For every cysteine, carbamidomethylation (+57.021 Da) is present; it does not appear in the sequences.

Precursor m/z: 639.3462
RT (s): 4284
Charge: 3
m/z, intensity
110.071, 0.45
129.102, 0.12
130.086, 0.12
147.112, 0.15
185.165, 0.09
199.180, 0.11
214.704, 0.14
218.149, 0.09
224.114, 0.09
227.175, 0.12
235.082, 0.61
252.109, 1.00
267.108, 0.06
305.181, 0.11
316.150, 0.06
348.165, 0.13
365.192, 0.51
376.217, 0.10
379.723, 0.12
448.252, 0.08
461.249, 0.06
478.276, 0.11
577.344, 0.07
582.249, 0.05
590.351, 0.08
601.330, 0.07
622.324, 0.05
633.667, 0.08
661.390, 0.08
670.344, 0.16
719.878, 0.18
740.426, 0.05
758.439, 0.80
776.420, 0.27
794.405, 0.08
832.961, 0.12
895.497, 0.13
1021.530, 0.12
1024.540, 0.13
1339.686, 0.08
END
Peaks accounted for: 110.071 imm H, 129.102 y1-H2O, 130.086 y1-NH3, 147.112 y1, 199.180 int. II-CO, 218.149 y2, 224.114 a2, 227.175 int. II, 235.082 b2-NH3, 252.109 b2, 267.108 int. EH, 305.181 y3, 316.150 int. VSE, 348.165 b3-NH3, 365.192 b3, 376.217 y4, 379.723 y8 2+, 448.252 y9 2+, 461.249 b4-NH3, 478.276 b4, 577.344 b5, 590.351 y6, 601.330 y17 3+, 633.667 precursor-NH3 3+, 661.390 y7, 670.344 y13 2+, 719.878 y14 2+, 740.426 y8-H2O, 758.439 y8, 776.420 y15 2+, 832.961 y16 2+, 895.497 y9, 1021.530 b9, 1024.540 y10, 1339.686 y13
Best match: NHIIVSEVEHPATIASAK - 0.99
Modified residues: none
Error: +0.2 ppm
Explained intensity: 94%
Bonds covered: 14 of 17
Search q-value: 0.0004

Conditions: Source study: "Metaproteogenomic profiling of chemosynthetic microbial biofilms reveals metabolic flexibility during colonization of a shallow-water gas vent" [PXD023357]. Conditions of this sample: organism: microbial mat metagenome (Epsilon- and Gammaproteobacteria); material: filamentous microbial biofilm; setting: shallow-water marine gas vent, about 3 m depth; extract: total protein, Laemmli buffer and urea, in-gel trypsin digest; method: label-free nanoLC-MS/MS, C18, Q Exactive HF, data-dependent acquisition. Cleavage enzyme: trypsin.